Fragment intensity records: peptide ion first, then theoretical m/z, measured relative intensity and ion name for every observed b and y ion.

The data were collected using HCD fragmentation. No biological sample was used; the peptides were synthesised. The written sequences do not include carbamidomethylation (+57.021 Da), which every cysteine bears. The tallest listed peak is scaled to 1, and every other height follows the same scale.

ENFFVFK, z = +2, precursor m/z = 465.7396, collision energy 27
mz[147.1128]=0.377 "y1"
mz[244.0928]=0.103 "b2"
mz[270.6627]=0.005 "y4(2+)"
mz[294.1812]=1.000 "y2"
mz[344.1969]=0.091 "y5(2+)"
mz[391.1612]=0.034 "b3"
mz[393.2496]=0.774 "y3"
mz[401.2183]=0.006 "y6(2+)"
mz[538.2296]=0.008 "b4"
mz[540.3181]=0.611 "y4"
mz[637.2980]=0.007 "b5"
mz[687.3865]=0.422 "y5"
mz[801.4294]=0.079 "y6"

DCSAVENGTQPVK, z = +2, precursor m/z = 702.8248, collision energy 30
mz[147.1128]=0.496 "y1"
mz[276.0649]=0.516 "b2"
mz[343.2340]=1.000 "y3"
mz[363.0969]=0.162 "b3"
mz[434.1340]=0.196 "b4"
mz[629.3617]=0.202 "y6"
mz[645.3113]=0.686 "y12(2+)"
mz[743.4046]=0.220 "y7"
mz[872.4472]=0.888 "y8"
mz[971.5156]=0.617 "y9"
mz[1042.5527]=0.161 "y10"
mz[1129.5848]=0.636 "y11"

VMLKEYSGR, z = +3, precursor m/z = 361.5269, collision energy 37
mz[175.1190]=0.759 "y1"
mz[232.1404]=0.175 "y2"
mz[319.1725]=0.264 "y3"
mz[370.1903]=0.094 "y6(2+)"
mz[482.2358]=0.731 "y4"
mz[611.2784]=1.000 "y5"
mz[739.3734]=0.429 "y6"
mz[852.4574]=0.107 "y7"